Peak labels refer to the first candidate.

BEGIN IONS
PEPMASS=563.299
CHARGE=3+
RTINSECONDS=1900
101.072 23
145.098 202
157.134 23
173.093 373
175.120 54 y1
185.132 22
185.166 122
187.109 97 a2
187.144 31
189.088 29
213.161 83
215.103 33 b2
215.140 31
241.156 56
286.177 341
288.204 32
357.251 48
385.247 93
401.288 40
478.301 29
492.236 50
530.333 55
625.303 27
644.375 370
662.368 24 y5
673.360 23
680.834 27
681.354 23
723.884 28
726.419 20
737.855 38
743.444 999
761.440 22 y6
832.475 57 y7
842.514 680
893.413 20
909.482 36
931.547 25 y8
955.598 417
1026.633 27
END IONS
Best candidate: DVLENDAVAVMVKER
Posterior probability: 90%
Modifications: none; Calculated mass: 1686.8611 Da; Explained intensity: 7%; Bonds covered: 6 of 14; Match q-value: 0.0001; Protein: Iron-only hydrogenase maturation protein HydF (SAMN02745219_01261, A0A1M6ENH9); Measured neutral mass: 1686.875 Da

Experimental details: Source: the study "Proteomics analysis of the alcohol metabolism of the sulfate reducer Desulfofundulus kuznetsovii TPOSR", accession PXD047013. Source species: Desulfofundulus sp. TPOSR. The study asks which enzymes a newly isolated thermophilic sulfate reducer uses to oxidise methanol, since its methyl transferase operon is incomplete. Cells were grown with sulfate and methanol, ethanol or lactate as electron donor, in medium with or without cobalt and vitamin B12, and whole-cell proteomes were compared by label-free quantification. Experimental condition: strain: TPOSR (DSM 110707); genome: GCF_011393055.1; material: cells; treatment: lactate (20 mM) as electron donor; time: mid-exponential phase. Digestion: trypsin. Tandem mass spectra were obtained on Orbitrap Exploris 480 by means of HCD fragmentation.